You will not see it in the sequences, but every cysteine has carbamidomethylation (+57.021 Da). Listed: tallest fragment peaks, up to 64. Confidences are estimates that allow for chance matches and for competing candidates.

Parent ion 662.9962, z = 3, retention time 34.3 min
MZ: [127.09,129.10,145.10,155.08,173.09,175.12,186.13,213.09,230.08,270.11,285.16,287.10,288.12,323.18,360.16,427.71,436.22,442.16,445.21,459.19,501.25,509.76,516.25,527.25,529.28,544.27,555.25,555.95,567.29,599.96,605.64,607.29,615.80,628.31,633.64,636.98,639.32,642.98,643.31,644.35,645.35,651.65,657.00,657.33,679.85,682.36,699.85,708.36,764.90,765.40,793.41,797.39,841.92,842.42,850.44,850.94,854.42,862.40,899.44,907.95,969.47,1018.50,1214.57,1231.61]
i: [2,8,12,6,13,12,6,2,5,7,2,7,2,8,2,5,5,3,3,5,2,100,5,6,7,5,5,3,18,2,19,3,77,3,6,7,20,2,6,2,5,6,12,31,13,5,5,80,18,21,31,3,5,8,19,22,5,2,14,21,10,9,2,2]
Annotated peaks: 175.12: y1, 645.35: y5, 323.18: y5++, 436.22: y7++, 1018.50: y8, 509.76: y8++, 615.80: y10++, 679.85: y11++, 708.36: y12++, 764.90: y13++, 793.41: y14++, 850.44: y15++, 567.29: y15+++, 907.95: y16++, 605.64: y16+++, 639.32: y17+++, 173.09: b2, 288.12: b3, 459.19: b5, 969.47: b10, 607.29: b12++, 842.42: b16++, 854.42: y7-NH3, 427.71: y7-NH3++, 501.25: y8-NH3++, 699.85: y12-NH3++, 841.92: y15-NH3++, 899.44: y16-NH3++, 155.08: b2-H2O, 270.11: b3-H2O, 442.16: b5-NH3, 555.25: b6-NH3, 145.10: a2, 657.00: prec-H2O+++, 657.33: prec-NH3+++, 186.13: int(GK), 213.09: int(PD), 230.08: int(DN), 285.16: int(NGL), 287.10: int(DNG), 360.16: int(PDF), 445.21: int(FPEA), 765.40: y13++ M+1, 850.94: y15++ M+1
What it could be:
#1 ATDNGLGKPDFPEANRER (almost certain, 99%)
Modified residues: none; Calculated mass: 1985.9555 Da; Precursor error: +5.7 ppm; Backbone bonds with an ion: 14 of 17; Protein: Potassium voltage-gated channel subfamily A member 6 (KCNA6, P17658); Organism: Homo sapiens; Observed mass: 1985.967 Da

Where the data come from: The sample was sourced from Homo sapiens. The proteins were cleaved with trypsin. For these spectra the fragmentation method was HCD.